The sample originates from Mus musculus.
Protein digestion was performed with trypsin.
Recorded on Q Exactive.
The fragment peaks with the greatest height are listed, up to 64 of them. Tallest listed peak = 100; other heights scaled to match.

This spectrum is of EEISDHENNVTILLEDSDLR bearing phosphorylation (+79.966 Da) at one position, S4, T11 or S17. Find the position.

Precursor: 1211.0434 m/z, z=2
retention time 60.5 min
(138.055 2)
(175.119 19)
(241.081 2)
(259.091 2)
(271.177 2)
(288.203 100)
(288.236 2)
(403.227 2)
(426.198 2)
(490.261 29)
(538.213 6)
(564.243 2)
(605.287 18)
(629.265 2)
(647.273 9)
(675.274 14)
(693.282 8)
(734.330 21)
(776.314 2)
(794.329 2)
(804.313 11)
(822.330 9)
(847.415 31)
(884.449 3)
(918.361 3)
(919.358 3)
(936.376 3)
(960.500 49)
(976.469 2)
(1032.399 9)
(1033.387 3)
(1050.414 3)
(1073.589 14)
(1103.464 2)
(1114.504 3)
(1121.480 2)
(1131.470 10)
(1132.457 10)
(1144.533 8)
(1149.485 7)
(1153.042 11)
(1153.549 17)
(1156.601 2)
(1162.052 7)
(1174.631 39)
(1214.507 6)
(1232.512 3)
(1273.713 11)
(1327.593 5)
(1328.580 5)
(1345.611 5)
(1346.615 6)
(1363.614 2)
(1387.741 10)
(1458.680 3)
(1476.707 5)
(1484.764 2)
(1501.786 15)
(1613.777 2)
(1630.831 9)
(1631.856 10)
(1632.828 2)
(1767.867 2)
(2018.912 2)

S4 carries the modification: EEIS[+79.9663]DHENNVTILLEDSDLR. For y(10) at 1174.631, y(11) at 1273.713 and y(13) at 1501.786, S4 gives a match and placement on T11 gives none. S4 fits y(7) at 847.415, y(8) at 960.500 and y(10) at 1174.631; the alternative, S17, fails to.

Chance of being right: 99%
What each peak is: 175.119 is y(1); 241.081 is b(2)-H2O; 259.091 is b(2); 271.177 is y(2)-NH3; 288.203 is y(2); 403.227 is y(3); 490.261 is y(4); 605.287 is y(5); 693.282 is b(6)-H3PO4; 734.330 is y(6); 822.330 is b(7)-H3PO4; 847.415 is y(7); 884.449 is y(15)++; 936.376 is b(8)-H3PO4; 960.500 is y(8); 976.469 is y(17)-H3PO4++; 1050.414 is b(9)-H3PO4; 1073.589 is y(9); 1149.485 is b(10)-H3PO4; 1162.052 is p-H3PO4++; 1174.631 is y(10); 1273.713 is y(11); 1363.614 is b(12)-H3PO4; 1387.741 is y(12); 1476.707 is b(13)-H3PO4; 1484.764 is y(13)-NH3; 1501.786 is y(13); 1613.777 is y(14)-NH3; 1630.831 is y(14); 1767.867 is y(15)